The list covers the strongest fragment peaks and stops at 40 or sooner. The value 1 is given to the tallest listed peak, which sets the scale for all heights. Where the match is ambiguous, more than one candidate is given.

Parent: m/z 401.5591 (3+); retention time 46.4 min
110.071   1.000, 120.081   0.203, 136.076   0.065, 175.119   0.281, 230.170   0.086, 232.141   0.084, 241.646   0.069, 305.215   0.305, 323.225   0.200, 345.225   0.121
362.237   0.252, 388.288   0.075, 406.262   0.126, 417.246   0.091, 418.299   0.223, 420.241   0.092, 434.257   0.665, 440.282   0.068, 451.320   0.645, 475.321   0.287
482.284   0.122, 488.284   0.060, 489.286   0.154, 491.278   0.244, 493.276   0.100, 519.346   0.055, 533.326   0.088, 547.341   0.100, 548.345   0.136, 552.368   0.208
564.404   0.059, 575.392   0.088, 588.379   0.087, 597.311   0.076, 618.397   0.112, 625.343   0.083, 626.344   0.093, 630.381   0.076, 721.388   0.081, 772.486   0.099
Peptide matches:
1) (tmtpro)-GMLDHIGR (99%)
Precursor error: -0.6 ppm
Matched intensity: 35%
Backbone bonds with an ion: 7 of 7
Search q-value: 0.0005
Peak assignments: 110.071 [imm. H], 175.119 [y1], 232.141 [y2], 241.646 [y4++], 305.215 [tag ion], 345.225 [y3], 362.237 [b1], 482.284 [y4], 493.276 [b2], 597.311 [y5], 721.388 [b4]

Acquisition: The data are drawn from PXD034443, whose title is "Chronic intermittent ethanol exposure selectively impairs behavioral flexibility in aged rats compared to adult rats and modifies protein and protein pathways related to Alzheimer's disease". Organism(s): Rattus norvegicus. Experimental condition: material: hippocampus; time: young adult (8 weeks old at start); tmt mix: ethanol gavage and water gavage rats; fraction: 4. The digest was prepared with trypsin. Acquisition instrument: Q Exactive HF.